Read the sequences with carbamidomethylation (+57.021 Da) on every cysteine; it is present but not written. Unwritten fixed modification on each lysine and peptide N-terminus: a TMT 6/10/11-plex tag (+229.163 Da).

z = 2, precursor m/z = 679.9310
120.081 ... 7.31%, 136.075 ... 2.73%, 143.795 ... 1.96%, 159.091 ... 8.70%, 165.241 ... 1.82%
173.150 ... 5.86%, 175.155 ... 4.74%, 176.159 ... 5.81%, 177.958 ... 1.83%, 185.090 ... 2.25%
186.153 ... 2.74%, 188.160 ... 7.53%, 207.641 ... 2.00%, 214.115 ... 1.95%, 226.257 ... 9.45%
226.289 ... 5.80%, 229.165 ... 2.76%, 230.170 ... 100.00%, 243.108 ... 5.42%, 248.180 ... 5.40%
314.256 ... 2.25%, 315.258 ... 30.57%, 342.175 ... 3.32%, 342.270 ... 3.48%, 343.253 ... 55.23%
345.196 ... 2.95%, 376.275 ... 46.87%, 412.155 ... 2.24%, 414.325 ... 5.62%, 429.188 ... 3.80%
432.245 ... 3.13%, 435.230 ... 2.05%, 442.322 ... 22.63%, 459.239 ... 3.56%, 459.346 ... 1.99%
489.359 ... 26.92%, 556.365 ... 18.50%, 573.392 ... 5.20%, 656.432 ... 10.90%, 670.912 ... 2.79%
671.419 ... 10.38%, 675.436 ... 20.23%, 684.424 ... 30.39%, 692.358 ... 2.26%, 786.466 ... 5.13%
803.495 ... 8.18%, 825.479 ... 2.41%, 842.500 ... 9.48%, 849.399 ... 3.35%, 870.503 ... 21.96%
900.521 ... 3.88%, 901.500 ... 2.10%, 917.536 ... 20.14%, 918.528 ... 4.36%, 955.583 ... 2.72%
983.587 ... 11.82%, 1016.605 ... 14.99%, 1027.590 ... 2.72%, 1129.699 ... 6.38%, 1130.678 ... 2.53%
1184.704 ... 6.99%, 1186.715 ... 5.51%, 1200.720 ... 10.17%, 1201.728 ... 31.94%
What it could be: {"LVNQWIK": "near certain, 99%"}
Formula: C59[13C]8H109N13[15N]2O14
Calculated mass: 1357.8488 Da
Error: -1.0 ppm
Protein match: DNA mismatch repair protein Msh2 (MSH2, P43246)
Observed mass: 1357.847 Da
Stretches of unproven order: none
Assignments:
120.081 ... 7.31% (?), 136.075 ... 2.73% (?), 143.795 ... 1.96% (?), 159.091 ... 8.70% (imm. W), 165.241 ... 1.82% (?)
173.150 ... 5.86% (?), 175.155 ... 4.74% (?), 176.159 ... 5.81% (?), 177.958 ... 1.83% (?), 185.090 ... 2.25% (?)
186.153 ... 2.74% (?), 188.160 ... 7.53% (?), 207.641 ... 2.00% (?), 214.115 ... 1.95% (?), 226.257 ... 9.45% (?)
226.289 ... 5.80% (?), 229.165 ... 2.76% (?), 230.170 ... 100.00% (intact tag), 243.108 ... 5.42% (internal NQ), 248.180 ... 5.40% (?)
314.256 ... 2.25% (?), 315.258 ... 30.57% (a1), 342.175 ... 3.32% (internal VNQ), 342.270 ... 3.48% (?), 343.253 ... 55.23% (b1)
345.196 ... 2.95% (?), 376.275 ... 46.87% (y1), 412.155 ... 2.24% (?), 414.325 ... 5.62% (a2), 429.188 ... 3.80% (internal NQW)
432.245 ... 3.13% (?), 435.230 ... 2.05% (?), 442.322 ... 22.63% (b2), 459.239 ... 3.56% (?), 459.346 ... 1.99% (?)
489.359 ... 26.92% (y2), 556.365 ... 18.50% (b3), 573.392 ... 5.20% (?), 656.432 ... 10.90% (a4), 670.912 ... 2.79% (?)
671.419 ... 10.38% (p-17(2+)), 675.436 ... 20.23% (y3), 684.424 ... 30.39% (b4), 692.358 ... 2.26% (?), 786.466 ... 5.13% (y4-17)
803.495 ... 8.18% (y4), 825.479 ... 2.41% (?), 842.500 ... 9.48% (?), 849.399 ... 3.35% (?), 870.503 ... 21.96% (b5)
900.521 ... 3.88% (y5-17), 901.500 ... 2.10% (?), 917.536 ... 20.14% (y5), 918.528 ... 4.36% (?), 955.583 ... 2.72% (?)
983.587 ... 11.82% (b6), 1016.605 ... 14.99% (y6), 1027.590 ... 2.72% (?), 1129.699 ... 6.38% (?), 1130.678 ... 2.53% (?)
1184.704 ... 6.99% (?), 1186.715 ... 5.51% (?), 1200.720 ... 10.17% (?), 1201.728 ... 31.94% (?)

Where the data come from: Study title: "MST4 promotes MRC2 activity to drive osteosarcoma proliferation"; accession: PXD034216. The sample under study is from Homo sapiens. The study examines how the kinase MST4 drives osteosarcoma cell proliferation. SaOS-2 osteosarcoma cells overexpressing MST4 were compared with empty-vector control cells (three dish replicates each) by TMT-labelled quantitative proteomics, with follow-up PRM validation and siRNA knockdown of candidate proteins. Experimental condition: strain: SaOS-2; material: osteosarcoma cells; tmt mix: MST4 overexpression and empty vector control, three replicates each. Peptides were produced with trypsin as the protease. The fragmentation method was HCD, and the measurements were made on Orbitrap Fusion.